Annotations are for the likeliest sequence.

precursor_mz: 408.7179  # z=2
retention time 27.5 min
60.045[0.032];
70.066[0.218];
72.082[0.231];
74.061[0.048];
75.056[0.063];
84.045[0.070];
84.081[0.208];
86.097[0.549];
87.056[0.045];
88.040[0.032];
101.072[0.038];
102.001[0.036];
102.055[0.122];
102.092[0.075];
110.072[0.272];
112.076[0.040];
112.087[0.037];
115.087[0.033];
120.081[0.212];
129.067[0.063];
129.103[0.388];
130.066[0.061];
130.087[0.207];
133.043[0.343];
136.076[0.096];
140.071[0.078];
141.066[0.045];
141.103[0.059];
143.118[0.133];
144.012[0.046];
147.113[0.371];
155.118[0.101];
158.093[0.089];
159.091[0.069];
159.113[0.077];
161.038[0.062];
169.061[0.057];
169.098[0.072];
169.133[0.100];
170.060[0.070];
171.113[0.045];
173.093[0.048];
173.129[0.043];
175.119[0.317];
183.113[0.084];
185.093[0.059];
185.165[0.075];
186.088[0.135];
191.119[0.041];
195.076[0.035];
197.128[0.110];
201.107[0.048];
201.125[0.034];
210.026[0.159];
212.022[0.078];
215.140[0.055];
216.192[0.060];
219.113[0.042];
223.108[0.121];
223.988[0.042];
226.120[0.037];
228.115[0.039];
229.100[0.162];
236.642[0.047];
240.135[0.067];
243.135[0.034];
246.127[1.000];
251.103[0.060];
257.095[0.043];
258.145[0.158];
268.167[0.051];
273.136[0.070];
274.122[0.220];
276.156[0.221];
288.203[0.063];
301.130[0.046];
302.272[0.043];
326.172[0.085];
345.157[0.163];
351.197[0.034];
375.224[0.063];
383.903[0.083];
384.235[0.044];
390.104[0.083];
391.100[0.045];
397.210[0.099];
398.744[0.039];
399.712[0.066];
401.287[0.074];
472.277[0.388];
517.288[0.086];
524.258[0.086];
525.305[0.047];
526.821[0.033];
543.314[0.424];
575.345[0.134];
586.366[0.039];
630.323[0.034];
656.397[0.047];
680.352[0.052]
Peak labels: 70.066: P immonium | 72.082: V immonium | 84.045: E-H2O immonium | 84.081: K-NH3 immonium | 86.097: L/I immonium | 102.055: E immonium | 129.103: y1-H2O | 130.087: y1-NH3 | 133.043: a1 | 141.103: int. AP-CO | 147.113: y1 | 169.098: int. AP | 169.133: int. PV-CO | 197.128: int. PV | 236.642: y4(2+) | 246.127: a2 | 258.145: y2-H2O | 268.167: int. APV | 274.122: b2 | 276.156: y2 | 326.172: int. PVE | 345.157: b3 | 375.224: y3 | 397.210: int. APVE | 399.712: precursor-H2O(2+) | 472.277: y4 | 525.305: y5-H2O | 543.314: y5 | 656.397: y6
Candidates:
1. C[+57.0215]LAPVEK, almost certain
Formula: C35H61N9O11S
Mass error: +0.1 ppm
Bonds covered: 6 of 6
Observed mass: 815.421 Da

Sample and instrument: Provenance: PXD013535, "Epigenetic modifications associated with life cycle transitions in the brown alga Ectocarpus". Sample source (organism): Ectocarpus siliculosus. The sample: strain: Ec32; material: histones from isolated nuclei; extract: acid-extracted histones, SDS-PAGE gel band, protease digest. Proteolysis was carried out with trypsin. Instrument = Q Exactive HF-X; fragmentation = HCD.